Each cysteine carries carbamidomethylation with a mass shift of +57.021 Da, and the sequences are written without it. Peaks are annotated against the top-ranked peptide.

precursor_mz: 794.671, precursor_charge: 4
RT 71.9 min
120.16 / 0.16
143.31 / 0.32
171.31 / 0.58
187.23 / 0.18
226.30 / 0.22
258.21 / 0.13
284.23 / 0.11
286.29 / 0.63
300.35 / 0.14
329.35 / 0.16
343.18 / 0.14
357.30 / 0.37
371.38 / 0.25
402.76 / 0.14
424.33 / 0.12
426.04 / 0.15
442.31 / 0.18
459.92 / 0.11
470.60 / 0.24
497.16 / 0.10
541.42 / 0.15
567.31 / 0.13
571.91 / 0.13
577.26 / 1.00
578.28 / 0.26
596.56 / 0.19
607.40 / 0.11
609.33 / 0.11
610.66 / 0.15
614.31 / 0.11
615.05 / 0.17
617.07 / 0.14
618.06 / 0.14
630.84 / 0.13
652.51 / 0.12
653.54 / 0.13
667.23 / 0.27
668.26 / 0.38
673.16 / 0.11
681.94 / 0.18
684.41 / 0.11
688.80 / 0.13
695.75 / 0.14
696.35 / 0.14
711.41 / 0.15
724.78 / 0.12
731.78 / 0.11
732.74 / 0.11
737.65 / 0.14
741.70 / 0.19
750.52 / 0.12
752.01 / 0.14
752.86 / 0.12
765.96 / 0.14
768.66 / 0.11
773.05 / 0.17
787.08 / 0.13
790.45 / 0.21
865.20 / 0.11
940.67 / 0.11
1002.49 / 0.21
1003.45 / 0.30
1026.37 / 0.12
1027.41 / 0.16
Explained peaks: y4 = 596.56; y16++ = 865.20; y16+++ = 577.26; y17+++ +L = 615.05; b2 +VA = 171.31; b3 +D = 286.29; b4 +A = 357.30; b6 +LA = 541.42; b13++ = 610.66; b14++ +D = 668.26; b15++ +L = 724.78; b16++ +P = 773.05; a2 = 143.31; a3 = 258.21; y3-NH3 or a5 = 442.31; parent-H2O++++ = 790.45
Proposed sequence: VADALANAAGHLDDLPGALSALSDLHAHK(carb)LR
Estimated confidence: fairly high
Lower-ranked matches: none
Modified residues: carbamylation on K29
Intensity explained: 40%
Backbone bonds with an ion: 9 of 30
Neutral mass: 3174.655 Da
Residues the ladder does not order: V1-A2, L5-A6, N7-D13, G17-A27, H28-R31

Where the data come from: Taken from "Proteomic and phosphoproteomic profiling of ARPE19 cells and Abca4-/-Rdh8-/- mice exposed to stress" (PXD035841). Species in the dataset: Homo sapiens and Mus musculus. Conditions of this sample: genotype: Abca4-/-Rdh8-/- double knockout; material: retina. Digestion protease: trypsin. Tandem mass spectra were obtained on Orbitrap Fusion Lumos by means of HCD fragmentation. Fragment masses are of low resolution, good to about 0.5 m/z.